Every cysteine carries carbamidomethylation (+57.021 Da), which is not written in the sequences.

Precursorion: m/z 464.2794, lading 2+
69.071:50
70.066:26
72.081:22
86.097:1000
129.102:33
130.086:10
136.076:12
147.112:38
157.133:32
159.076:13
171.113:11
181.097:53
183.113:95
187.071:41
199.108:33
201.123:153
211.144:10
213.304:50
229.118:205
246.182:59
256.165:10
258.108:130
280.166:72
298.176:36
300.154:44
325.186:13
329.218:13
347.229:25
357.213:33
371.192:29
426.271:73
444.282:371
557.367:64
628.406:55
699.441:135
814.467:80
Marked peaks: y1 +K = 147.112, y2 +V = 246.182, y3 +T = 347.229, y4 +P = 444.282, y5 +L = 557.367, y6 +A = 628.406, y7 +A = 699.441, y8 +D = 814.467, b2 +ID = 229.118, b3 +A = 300.154, b4 +A = 371.192, y1-H2O = 129.102, y1-NH3 = 130.086, y3-H2O = 329.218, y4-H2O = 426.271, a2 = 201.123, int(DA-CO) = 159.076, int(PT-CO) = 171.113, int(PT-H2O) = 181.097, int(DA) = 187.071, int(PT) = 199.108, int(LP) = 211.144, int(AAL) = 256.165, int(DAA) = 258.108, int(PTV-H2O) = 280.166, int(PTV) = 298.176, imm P = 70.066, imm V = 72.081, imm L/I = 86.097
Peptide call: IDAALPTVK
Confidence: 99%
Formula: C42H74N10O13 | Error: +0.6 ppm | Backbone bonds with an ion: 8 of 8 | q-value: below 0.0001 | Source protein: Phosphoglycerate kinase (DPMN_103136, A0A9D4H9A4) | Measured neutral mass: 926.544 Da | Stretches of unproven order: none

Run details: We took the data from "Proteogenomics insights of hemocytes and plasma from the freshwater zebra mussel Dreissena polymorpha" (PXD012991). Sample source (organism): Dreissena polymorpha. For digestion, trypsin was used. Spectra from Q Exactive.